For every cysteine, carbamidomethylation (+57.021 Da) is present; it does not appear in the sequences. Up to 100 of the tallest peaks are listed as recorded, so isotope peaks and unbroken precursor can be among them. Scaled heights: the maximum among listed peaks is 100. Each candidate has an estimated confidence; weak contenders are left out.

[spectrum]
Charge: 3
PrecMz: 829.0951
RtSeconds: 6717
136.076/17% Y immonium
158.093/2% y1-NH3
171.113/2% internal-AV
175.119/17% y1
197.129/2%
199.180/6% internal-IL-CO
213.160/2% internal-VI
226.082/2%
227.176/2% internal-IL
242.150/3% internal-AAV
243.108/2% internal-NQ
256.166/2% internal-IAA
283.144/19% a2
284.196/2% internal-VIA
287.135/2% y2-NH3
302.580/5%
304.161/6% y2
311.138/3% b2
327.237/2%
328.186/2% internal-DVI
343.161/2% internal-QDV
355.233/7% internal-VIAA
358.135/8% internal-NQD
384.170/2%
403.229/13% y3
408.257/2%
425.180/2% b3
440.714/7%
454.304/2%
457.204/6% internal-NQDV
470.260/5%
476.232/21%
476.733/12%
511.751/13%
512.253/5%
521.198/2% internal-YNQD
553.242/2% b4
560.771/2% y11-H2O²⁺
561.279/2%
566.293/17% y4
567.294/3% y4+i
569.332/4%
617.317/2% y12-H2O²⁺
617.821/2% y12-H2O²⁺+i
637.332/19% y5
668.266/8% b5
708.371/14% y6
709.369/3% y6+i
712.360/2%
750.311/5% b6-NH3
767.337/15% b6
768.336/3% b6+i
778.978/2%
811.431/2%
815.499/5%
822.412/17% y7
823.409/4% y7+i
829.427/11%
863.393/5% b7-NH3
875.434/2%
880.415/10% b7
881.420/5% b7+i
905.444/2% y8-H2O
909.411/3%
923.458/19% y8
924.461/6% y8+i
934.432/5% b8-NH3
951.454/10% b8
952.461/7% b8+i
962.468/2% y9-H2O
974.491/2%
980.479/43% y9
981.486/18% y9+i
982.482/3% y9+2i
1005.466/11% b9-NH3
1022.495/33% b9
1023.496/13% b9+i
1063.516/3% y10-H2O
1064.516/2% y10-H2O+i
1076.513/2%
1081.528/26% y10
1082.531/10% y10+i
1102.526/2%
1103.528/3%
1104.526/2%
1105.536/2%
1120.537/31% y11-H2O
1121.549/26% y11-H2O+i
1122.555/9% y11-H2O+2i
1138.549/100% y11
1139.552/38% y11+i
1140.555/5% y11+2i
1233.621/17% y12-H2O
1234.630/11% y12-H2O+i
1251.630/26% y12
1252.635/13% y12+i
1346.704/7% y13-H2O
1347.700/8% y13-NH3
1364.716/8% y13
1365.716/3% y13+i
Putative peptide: FYNQDVIAAVILGTGTNAAYVER, probability 99%
Chemical formula: C112H173N29O35; Calculated monoisotopic mass: 2484.2649 Da; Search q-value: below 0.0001; Neutral mass: 2484.263 Da; Order not fixed by the main ion series: F1-Y2

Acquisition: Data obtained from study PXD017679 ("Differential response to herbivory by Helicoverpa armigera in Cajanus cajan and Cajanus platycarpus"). organism=Cajanus cajan. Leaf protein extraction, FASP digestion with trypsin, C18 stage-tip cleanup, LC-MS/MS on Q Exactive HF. Sample conditions: material: leaf. enzyme=trypsin. These spectra were measured on Q Exactive HF.